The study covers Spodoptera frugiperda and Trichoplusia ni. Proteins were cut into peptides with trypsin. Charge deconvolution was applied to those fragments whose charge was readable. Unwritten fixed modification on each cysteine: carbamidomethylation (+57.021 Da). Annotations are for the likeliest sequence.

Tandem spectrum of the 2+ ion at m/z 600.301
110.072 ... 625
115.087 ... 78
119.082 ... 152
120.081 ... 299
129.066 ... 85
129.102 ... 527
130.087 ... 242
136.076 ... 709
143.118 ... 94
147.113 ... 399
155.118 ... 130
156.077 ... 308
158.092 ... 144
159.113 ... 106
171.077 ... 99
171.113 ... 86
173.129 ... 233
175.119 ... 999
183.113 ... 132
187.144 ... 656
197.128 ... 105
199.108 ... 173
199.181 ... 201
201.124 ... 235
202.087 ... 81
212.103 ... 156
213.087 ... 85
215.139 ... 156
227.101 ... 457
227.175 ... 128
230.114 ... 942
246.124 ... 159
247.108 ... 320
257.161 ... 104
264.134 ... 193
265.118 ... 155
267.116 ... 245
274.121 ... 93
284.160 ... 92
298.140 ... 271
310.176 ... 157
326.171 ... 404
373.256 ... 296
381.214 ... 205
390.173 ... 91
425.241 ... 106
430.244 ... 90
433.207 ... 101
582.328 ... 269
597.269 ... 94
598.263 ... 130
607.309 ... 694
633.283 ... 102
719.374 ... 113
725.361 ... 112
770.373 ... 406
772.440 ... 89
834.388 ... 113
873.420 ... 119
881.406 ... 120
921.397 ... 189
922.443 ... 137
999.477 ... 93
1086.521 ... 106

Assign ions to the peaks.
m/z 129.102: y1-H2O
m/z 130.087: y1-NH3
m/z 136.076: imm. Y
m/z 147.113: y1
m/z 173.129: a2
m/z 183.113: b2-H2O
m/z 201.124: b2
m/z 284.160: b3-H2O
m/z 298.140: int PEA
m/z 310.176: y2
m/z 381.214: y3
m/z 607.309: y5
m/z 770.373: y6
m/z 881.406: y7-NH3
m/z 999.477: y8
m/z 1086.521: y9

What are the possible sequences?
LSTQYPEAYK (99%)

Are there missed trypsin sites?
Zero.

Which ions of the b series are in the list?
b2.